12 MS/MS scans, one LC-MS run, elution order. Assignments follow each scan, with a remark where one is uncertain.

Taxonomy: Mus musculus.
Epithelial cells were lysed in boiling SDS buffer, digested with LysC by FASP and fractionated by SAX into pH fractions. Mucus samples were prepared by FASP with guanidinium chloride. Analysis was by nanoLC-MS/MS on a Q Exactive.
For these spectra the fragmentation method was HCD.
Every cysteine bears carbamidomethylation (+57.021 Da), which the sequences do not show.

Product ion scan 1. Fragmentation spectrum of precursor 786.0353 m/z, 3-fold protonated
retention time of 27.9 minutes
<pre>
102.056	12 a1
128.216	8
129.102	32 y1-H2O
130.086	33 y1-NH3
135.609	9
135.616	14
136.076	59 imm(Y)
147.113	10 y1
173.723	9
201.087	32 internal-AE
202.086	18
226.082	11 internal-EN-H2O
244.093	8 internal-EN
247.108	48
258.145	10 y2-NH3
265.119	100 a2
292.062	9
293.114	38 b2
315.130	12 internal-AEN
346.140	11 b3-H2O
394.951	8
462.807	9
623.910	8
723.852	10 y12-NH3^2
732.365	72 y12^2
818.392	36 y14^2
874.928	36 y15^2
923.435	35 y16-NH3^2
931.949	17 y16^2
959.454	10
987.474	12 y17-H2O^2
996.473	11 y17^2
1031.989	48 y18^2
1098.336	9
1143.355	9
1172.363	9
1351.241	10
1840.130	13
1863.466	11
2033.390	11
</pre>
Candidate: EYAENIGDGRSPEFRETEQK via the M+1 peak
Assignment confidence: very likely
Chemical formula: C99H151N29O38; Species: Mus musculus

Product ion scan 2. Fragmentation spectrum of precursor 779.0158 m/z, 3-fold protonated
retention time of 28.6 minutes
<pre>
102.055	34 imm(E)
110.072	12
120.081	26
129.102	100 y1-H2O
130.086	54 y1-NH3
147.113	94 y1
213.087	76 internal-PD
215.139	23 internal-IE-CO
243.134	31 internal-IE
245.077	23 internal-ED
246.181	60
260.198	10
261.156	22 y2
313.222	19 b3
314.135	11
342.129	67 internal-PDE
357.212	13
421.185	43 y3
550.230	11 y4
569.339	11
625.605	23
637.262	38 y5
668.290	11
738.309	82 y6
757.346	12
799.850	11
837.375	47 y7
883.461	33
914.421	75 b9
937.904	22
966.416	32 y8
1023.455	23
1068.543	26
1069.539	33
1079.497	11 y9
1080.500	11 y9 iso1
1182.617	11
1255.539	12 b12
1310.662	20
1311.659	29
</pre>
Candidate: KAIEDEGGNPDEIEVTSECNK via the M+1 peak
Assignment confidence: near certain
Chemical formula: C94H152N26O41S; Species: Mus musculus

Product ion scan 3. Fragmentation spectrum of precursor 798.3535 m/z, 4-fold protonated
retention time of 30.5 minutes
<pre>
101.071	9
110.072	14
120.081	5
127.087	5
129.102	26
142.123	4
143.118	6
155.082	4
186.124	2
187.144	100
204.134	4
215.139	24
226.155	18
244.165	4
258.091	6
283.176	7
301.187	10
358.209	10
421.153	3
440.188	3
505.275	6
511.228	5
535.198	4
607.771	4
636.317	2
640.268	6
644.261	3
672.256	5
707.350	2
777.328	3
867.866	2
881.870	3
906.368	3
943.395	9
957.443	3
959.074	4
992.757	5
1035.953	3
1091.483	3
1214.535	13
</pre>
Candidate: no peptide assigned

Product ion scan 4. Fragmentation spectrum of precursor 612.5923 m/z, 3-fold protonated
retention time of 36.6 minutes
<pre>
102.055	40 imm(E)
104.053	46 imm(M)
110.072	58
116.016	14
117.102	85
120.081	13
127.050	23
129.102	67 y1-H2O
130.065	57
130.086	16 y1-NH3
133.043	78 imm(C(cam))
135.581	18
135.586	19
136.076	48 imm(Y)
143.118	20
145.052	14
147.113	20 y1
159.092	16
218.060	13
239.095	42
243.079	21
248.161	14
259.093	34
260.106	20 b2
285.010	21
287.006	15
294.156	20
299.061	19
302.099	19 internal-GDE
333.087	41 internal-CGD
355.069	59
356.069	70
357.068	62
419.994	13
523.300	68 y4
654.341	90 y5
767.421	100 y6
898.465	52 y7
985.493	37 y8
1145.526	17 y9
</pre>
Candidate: VCGDEECSMLMYRGK via the M+1 peak
Assignment confidence: near certain
Chemical formula: C73H119N21O26S4; Species: Mus musculus

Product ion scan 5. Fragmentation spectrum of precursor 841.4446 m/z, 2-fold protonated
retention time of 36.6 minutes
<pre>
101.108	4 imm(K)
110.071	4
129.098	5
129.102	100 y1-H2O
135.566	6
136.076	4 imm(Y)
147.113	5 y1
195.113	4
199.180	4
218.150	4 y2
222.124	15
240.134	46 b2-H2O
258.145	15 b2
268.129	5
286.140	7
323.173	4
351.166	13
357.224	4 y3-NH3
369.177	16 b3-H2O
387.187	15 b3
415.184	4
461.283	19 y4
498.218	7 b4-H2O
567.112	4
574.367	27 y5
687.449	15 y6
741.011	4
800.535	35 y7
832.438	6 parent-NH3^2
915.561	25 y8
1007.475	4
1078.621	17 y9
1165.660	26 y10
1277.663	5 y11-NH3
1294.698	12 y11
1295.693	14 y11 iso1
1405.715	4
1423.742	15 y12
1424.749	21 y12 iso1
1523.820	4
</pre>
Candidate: EKEESYDLILSRAK via the M+1 peak
Assignment confidence: near certain
Chemical formula: C73H121N19O26; Species: Mus musculus

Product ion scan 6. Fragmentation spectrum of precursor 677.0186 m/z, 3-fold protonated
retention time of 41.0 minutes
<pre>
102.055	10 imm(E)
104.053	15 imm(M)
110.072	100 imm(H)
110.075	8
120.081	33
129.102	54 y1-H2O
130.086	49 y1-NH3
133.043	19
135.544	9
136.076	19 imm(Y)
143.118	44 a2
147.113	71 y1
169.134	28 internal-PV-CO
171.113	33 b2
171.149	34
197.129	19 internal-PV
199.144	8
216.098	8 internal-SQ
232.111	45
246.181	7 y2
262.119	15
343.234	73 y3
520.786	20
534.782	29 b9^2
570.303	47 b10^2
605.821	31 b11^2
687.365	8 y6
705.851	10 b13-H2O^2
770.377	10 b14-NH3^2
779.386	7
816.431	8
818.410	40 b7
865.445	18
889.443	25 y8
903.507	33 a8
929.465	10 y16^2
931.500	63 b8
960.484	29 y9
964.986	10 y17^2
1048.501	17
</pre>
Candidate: VAEAYRQLHAAMSQEPVK via the M+1 peak
Assignment confidence: near certain
Chemical formula: C88H142N26O27S; Species: Mus musculus

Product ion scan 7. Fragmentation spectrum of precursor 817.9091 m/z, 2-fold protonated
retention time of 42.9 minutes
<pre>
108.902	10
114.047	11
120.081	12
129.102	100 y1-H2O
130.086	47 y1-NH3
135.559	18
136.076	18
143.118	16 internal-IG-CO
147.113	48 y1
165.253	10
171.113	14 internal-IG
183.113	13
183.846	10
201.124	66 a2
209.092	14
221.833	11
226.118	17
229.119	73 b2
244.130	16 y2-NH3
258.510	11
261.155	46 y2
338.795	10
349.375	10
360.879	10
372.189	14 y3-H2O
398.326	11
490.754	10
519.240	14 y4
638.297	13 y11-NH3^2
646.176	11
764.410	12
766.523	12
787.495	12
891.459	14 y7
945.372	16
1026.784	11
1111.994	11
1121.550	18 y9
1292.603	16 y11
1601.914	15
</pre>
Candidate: LDIGNTEMKLEENK via the M+1 peak
Assignment confidence: near certain
Chemical formula: C68H116N18O26S; Species: Mus musculus

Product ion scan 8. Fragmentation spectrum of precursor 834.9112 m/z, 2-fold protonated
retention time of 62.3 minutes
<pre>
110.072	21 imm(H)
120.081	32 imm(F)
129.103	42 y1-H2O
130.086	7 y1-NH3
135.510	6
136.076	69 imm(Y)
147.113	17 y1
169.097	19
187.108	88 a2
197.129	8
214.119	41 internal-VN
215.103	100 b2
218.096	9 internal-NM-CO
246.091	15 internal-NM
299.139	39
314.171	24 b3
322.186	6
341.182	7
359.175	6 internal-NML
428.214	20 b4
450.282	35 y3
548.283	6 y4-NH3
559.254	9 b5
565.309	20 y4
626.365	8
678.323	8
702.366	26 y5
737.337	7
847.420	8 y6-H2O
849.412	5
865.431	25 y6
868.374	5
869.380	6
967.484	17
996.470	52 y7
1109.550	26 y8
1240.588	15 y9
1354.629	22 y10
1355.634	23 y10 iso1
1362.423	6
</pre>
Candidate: DVVNMLMYHDRFK via the M+1 peak
Assignment confidence: near certain
Chemical formula: C74H114N20O20S2; Species: Mus musculus

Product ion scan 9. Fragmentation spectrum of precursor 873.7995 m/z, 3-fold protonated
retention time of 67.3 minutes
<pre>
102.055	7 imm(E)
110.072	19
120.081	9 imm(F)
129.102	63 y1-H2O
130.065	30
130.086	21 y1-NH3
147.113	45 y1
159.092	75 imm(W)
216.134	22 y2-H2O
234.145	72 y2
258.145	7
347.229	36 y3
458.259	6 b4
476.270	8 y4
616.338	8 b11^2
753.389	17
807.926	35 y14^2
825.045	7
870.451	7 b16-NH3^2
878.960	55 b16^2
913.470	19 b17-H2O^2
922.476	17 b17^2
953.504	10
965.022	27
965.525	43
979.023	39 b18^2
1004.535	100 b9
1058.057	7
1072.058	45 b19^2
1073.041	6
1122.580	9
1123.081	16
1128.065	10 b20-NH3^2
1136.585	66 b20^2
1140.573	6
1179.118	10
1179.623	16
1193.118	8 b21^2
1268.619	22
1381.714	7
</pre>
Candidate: VMARFVKGDARPAEIDSLWEISK via the M+1 peak
Assignment confidence: very likely
Chemical formula: C117H188N32O34S; Species: Mus musculus

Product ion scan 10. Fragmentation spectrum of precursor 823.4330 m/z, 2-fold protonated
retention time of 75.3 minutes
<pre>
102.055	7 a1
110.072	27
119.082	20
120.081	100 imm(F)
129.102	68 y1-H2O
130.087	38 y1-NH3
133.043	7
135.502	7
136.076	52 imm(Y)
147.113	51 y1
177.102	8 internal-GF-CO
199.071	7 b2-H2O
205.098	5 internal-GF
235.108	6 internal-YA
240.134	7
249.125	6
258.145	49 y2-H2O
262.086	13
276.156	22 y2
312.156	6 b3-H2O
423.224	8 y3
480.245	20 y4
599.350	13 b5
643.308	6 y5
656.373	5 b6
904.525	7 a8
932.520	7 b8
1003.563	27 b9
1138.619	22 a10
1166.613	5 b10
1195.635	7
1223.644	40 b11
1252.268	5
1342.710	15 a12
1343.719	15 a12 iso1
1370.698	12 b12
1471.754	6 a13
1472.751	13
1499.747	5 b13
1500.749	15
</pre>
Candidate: ESLLRGIYAYGFEK
Assignment confidence: near certain
Chemical formula: C77H116N18O22; Precursor error: +0.2 ppm

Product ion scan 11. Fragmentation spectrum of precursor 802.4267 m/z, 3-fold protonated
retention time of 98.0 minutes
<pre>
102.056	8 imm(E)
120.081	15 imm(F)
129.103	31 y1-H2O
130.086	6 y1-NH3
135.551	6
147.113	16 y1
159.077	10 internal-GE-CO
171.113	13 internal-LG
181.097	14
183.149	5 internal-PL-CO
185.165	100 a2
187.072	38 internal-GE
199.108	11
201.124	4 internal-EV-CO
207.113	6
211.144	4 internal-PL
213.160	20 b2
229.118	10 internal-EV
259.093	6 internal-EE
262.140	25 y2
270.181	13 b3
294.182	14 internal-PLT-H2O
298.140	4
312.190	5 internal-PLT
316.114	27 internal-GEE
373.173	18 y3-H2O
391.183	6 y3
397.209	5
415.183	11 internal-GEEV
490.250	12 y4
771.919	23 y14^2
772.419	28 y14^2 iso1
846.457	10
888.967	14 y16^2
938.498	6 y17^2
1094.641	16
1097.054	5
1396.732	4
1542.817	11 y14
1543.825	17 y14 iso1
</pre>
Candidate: VLGEEVSFPLTMGRLGQVVEDK via the M+2 peak
Assignment confidence: very likely
Chemical formula: C106H175N27O34S

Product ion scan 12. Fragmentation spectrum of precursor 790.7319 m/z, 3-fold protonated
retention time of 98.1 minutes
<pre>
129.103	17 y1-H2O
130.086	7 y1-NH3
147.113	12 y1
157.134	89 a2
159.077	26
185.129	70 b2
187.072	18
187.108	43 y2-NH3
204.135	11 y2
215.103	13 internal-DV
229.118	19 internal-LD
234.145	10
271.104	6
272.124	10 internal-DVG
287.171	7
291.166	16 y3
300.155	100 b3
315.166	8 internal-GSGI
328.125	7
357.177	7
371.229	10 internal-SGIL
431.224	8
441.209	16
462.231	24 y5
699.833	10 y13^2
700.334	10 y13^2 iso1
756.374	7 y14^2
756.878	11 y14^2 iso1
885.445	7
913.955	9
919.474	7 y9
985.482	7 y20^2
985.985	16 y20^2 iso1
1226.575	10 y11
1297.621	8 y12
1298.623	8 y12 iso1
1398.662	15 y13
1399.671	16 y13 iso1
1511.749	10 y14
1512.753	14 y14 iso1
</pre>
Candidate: ALDVGSGSGILTACFARMVGNSGK via the M+2 peak
Assignment confidence: near certain
Chemical formula: C99H166N30O33S2; Species: Mus musculus